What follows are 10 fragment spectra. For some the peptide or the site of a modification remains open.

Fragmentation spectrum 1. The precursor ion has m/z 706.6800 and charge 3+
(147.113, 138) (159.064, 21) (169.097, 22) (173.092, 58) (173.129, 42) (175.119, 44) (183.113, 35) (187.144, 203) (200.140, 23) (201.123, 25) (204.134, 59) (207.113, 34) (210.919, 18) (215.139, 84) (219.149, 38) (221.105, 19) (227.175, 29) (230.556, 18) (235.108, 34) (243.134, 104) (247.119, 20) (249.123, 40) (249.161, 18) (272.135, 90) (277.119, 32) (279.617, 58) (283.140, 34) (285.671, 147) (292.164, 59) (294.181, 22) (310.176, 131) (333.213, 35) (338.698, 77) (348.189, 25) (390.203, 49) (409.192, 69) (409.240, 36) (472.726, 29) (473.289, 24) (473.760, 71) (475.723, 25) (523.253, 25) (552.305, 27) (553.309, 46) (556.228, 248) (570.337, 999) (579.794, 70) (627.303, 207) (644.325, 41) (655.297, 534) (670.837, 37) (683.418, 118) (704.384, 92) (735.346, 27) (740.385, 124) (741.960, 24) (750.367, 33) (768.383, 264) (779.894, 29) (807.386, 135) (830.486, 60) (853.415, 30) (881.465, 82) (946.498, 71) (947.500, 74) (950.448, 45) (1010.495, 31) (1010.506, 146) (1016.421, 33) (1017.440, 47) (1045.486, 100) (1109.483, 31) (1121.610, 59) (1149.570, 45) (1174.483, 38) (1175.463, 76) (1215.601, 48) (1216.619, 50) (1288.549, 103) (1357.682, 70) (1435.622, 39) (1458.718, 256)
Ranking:
#1 ISYDHDD[Carbamidomethyl]LSANFLPANLR (confidence 0.10)
#2 ISYD[Carbamidomethyl]HDDLSANFLPANLR (confidence 0.10)
#3 ISYDHD[Carbamidomethyl]DLSANFLPANLR (confidence 0.10)
#4 ISYDH[Carbamidomethyl]DDLSANFLPANLR (confidence 0.10)
#5 anything else (confidence 0.60)
These differ only in where the modification sits.
Peaks accounted for (first sequence): 175.12 y1, 473.29 y4, 570.34 y5, 285.67 y5^2, 683.42 y6, 830.49 y7, 201.12 b2, 1016.42 b8, 1174.48 b10, 1288.55 b11, 1435.62 b12, 553.31 y5-17, 950.45 y16-18^2, 183.11 b2-18, 173.13 a2, 283.14 internal PAN

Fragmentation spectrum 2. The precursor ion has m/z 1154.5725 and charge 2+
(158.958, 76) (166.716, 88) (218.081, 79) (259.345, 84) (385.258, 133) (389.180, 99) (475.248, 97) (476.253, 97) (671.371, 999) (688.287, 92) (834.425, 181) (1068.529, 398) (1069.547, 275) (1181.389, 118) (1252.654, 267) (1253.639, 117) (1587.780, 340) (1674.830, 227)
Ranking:
#1 LSQFSASGGGYAISFYPVADAAK selected as M+1 (confidence 0.90)
Peaks accounted for: 475.25 y5, 671.37 y7, 834.43 y8, 1068.53 y10, 1252.65 y12, 476.25 b4

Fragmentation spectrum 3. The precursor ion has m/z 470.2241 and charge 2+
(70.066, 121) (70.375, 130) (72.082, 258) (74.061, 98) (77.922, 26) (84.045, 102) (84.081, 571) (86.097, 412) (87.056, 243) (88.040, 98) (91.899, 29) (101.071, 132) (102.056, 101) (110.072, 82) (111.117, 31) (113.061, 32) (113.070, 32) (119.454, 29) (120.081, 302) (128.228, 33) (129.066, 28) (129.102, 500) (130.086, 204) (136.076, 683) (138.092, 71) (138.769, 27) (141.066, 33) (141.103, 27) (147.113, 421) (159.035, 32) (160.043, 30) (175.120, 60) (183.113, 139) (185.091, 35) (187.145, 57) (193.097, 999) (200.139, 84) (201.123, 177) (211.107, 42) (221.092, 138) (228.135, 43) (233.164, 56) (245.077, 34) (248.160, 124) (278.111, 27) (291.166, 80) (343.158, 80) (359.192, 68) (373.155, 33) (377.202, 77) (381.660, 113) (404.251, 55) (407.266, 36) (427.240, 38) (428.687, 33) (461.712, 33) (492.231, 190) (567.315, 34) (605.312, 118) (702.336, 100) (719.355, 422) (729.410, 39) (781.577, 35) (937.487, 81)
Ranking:
#1 GYNIDETK (confidence 0.99)
Peaks accounted for: 147.11 y1, 248.16 y2, 377.20 y3, 492.23 y4, 605.31 y5, 719.36 y6, 221.09 b2, 129.10 y1-18, 130.09 y1-17, 359.19 y3-18, 702.34 y6-17, 193.10 a2, 461.71 precursor-17^2, 200.14 internal NI-28, 228.14 internal NI, 245.08 internal DE, 278.11 internal YN, 343.16 internal NID, 74.06 immonium T, 84.05 immonium E-18, 84.08 immonium K-17, 86.10 immonium L/I, 87.06 immonium N, 88.04 immonium D, 102.06 immonium E, 136.08 immonium Y

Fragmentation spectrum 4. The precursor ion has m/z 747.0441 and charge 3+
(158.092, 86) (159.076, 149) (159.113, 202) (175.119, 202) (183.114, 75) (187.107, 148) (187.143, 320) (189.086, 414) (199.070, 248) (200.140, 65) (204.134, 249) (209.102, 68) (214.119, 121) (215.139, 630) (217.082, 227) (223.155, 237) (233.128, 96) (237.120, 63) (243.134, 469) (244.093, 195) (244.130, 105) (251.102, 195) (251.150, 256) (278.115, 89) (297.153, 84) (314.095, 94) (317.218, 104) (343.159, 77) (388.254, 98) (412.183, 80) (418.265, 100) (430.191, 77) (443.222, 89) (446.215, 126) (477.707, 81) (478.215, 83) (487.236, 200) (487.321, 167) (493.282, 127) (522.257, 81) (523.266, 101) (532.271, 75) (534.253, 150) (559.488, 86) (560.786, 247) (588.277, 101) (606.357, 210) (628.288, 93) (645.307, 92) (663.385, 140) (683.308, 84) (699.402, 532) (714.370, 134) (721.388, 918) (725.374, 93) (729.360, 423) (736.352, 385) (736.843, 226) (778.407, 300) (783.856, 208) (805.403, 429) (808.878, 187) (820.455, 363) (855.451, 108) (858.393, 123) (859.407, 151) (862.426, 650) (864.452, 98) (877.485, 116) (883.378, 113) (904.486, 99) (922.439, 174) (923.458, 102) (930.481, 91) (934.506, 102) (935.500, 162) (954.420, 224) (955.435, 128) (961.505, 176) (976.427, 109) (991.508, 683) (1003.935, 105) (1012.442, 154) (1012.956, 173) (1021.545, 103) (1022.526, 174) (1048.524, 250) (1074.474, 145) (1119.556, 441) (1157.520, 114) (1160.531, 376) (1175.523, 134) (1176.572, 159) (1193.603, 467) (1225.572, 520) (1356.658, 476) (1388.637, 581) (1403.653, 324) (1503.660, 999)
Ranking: no confident match

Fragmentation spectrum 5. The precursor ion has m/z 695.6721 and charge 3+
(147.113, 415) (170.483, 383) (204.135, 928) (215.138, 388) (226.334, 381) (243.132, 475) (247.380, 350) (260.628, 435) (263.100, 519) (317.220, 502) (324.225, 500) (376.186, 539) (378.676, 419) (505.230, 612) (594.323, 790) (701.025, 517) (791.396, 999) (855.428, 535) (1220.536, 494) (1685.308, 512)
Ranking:
#1 [Formyl]-SFIEISDDKEDAINYLGK (confidence 0.40)
#2 anything else (confidence 0.60)
Peaks accounted for: 147.11 y1, 204.14 y2, 317.22 y3, 594.32 y5, 855.43 y15^2, 263.10 b2, 376.19 b3, 505.23 b4, 215.14 internal IE-28, 243.13 internal IE

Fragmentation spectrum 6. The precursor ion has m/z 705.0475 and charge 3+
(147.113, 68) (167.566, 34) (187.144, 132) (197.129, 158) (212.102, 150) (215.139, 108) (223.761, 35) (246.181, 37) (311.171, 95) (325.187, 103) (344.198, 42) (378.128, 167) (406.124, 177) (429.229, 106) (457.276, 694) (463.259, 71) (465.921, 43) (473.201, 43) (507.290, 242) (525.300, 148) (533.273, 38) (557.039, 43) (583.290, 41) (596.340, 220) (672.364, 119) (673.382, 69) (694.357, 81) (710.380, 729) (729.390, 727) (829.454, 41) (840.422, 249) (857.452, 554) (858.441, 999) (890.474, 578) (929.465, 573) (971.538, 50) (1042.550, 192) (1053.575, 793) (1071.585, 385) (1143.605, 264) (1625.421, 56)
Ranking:
#1 [Carbamidomethyl]-APVTVANFITLAEGTNPNVK (confidence 0.70)
#2 anything else (confidence 0.30)
Peaks accounted for: 147.11 y1, 246.18 y2, 457.28 y4, 672.36 y6, 729.39 y7, 858.44 y8, 929.47 y9, 1042.55 y10, 1143.61 y11, 325.19 b3, 525.30 b5, 596.34 b6, 710.38 b7, 857.45 b8, 1071.59 b10, 507.29 b5-18, 840.42 b8-17, 1053.58 b10-18, 829.45 a8, 187.14 internal IT-28, 197.13 internal PV, 212.10 internal NP, 215.14 internal IT, 311.17 internal PNV

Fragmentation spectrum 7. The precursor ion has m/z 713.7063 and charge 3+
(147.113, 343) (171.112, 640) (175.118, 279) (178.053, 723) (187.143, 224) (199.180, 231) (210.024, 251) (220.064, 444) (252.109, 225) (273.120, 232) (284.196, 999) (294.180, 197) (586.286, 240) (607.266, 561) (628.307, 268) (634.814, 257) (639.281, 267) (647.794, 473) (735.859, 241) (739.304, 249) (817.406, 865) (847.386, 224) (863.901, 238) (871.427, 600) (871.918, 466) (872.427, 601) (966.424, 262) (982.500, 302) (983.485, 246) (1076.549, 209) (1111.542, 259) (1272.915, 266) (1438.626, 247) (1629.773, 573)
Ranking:
#1 GLLINSAIADTQAN[Deamidated]KHSEGAK (confidence 0.85)
#2 anything else (confidence 0.15)
Peaks accounted for: 147.11 y1, 628.31 y6, 871.43 y8, 586.29 y11^2, 735.86 y14^2, 871.92 y17^2, 171.11 b2, 284.20 b3, 273.12 internal NSA, 872.43 y17^2 iso1

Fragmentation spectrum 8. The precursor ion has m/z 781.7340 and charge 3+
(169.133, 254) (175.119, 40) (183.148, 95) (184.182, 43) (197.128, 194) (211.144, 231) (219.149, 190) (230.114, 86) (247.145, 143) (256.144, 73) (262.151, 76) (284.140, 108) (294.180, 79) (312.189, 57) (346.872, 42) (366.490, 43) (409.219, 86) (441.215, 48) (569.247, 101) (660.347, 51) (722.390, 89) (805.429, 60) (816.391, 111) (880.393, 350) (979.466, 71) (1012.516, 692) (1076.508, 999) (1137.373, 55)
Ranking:
#1 VFAQYLTTTQIPVFEYM[Oxidation]FK selected as M+1 (confidence 0.90)
Peaks accounted for: 294.18 y2, 441.22 y3, 880.39 y6, 979.47 y7, 1076.51 y8, 247.15 b2, 722.39 b6, 816.39 y6-64, 1012.52 y8-64, 805.43 b7-18, 219.15 a2, 169.13 internal PV-28, 183.15 internal IP-28, 197.13 internal PV, 211.14 internal IP, 230.11 internal TQ

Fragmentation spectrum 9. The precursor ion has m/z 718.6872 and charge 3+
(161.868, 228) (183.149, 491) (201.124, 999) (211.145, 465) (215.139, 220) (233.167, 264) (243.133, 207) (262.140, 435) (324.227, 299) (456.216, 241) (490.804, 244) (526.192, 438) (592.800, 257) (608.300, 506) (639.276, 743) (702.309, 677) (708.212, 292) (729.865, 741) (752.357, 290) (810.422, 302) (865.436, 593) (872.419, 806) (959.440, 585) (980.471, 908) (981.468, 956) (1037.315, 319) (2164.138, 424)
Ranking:
#1 SDDAHIILDLTSGIYNYDK selected as M+1 (confidence 0.99)
Peaks accounted for: 262.14 y2, 702.31 y5, 872.42 y7, 959.44 y8, 526.19 b5, 639.28 b6, 752.36 b7, 865.44 b8, 980.47 b9, 215.14 internal LT, 981.47 b9 iso1

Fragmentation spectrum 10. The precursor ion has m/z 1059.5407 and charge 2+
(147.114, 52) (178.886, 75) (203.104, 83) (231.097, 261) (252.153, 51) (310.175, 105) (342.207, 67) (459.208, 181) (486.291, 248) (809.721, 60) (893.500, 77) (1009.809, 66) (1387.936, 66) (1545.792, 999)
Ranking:
#1 TELDLPGNQQQLLEEVYK selected as M+1 (confidence 0.90)
Peaks accounted for: 147.11 y1, 310.18 y2, 893.50 y7, 1545.79 y13, 231.10 b2, 459.21 b4, 203.10 a2

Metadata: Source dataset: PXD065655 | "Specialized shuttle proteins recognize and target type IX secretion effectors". Biological source: Flavobacterium johnsoniae. The study asks which PorP/SprF-like shuttle proteins recognize Type B C-terminal domains (CTDs) of type IX secretion substrates in Flavobacterium johnsoniae. Strains producing sfGFP fused to various CTDs, or periplasmic sfGFP as a control, were cross-linked and anti-GFP pull-downs were analysed by label-free quantitative proteomics, with three biological replicates each injected three times. Enzymatic digestion was performed using trypsin. MS instrument: Q Exactive Plus. These are deconvoluted peaks, so an ion of higher charge, the precursor included, can appear at its 1+ m/z.